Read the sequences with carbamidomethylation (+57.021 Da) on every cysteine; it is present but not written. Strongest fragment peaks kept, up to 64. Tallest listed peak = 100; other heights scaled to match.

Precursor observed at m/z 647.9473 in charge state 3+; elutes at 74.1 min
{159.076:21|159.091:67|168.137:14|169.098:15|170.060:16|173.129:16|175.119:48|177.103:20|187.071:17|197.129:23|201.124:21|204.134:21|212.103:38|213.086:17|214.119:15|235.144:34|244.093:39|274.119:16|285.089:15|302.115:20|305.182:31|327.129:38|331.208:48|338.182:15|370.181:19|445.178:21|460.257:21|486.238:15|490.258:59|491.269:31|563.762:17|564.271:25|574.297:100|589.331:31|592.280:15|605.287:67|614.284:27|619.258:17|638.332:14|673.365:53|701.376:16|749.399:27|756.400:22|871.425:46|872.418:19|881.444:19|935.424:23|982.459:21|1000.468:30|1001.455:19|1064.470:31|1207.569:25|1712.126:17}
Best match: WDGATM[Oxidation]SLEDM[Oxidation]VNEGVR
Certainty: 99%
Modifications: oxidation on M6 and oxidation on M11
Chemical formula: C79H124N22O31S2
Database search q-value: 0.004
Protein: Fumarate hydratase class I (fumA, Q1LL24)
Location: 98-114
Protein's organism: Cupriavidus metallidurans
Order not fixed by the main ion series: W1-D2, G3-L8, D10-M11, G15-V16
Peak identities: [(159.091, "imm(W)"), (175.119, "y(1)"), (244.093, "int. DGA"), (274.119, "a(2)"), (302.115, "b(2)"), (331.208, "y(3)"), (460.257, "y(4)"), (574.297, "y(5)"), (673.365, "y(6)"), (756.400, "y(7)-CH4SO"), (871.425, "y(8)-CH4SO"), (935.424, "y(8)"), (1000.468, "y(9)-CH4SO"), (1064.470, "y(9)")]

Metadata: This one is from Cupriavidus metallidurans CH34. Conditions of this sample: medium: Tris-buffered mineral salt medium with sodium gluconate. Enzymatic digestion was performed using trypsin. Data were collected with HCD fragmentation on Orbitrap Exploris 480.